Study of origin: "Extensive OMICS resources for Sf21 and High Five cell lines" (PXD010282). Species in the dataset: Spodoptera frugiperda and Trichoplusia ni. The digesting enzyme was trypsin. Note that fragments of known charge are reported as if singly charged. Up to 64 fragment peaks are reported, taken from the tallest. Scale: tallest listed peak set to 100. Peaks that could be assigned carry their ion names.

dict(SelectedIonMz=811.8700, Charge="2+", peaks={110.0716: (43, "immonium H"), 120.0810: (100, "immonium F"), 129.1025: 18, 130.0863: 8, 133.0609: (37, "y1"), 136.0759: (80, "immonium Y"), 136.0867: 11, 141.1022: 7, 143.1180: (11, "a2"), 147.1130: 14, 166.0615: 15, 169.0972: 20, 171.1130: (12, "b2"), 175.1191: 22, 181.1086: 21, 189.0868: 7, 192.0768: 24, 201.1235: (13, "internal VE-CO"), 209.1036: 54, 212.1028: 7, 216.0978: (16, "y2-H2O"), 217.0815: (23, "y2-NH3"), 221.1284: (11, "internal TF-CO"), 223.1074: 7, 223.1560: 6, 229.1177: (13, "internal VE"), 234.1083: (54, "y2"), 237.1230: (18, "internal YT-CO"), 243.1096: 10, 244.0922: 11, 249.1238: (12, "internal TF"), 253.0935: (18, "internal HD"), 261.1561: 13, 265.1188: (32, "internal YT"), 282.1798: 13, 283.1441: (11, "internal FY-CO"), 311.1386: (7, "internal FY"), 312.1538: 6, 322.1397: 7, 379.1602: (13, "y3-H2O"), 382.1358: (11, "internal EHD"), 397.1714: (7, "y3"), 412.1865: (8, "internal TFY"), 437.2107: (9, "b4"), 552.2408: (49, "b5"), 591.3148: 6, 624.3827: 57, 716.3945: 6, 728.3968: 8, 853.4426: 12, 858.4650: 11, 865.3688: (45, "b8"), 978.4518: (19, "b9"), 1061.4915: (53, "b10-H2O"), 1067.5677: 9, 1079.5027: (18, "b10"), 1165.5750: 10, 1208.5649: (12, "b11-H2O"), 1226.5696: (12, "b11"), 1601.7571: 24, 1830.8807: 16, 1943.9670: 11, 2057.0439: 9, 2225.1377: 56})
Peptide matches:
1. AVEHDPTDITFYTN, probability 99%
Mods: none; Theoretical neutral mass: 1621.7260 Da; Bonds covered: 9 of 13; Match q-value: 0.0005; Specificity: one end was not made by the enzyme; Order not shown by the fragments: A1-V2, E3-H4, P6-D8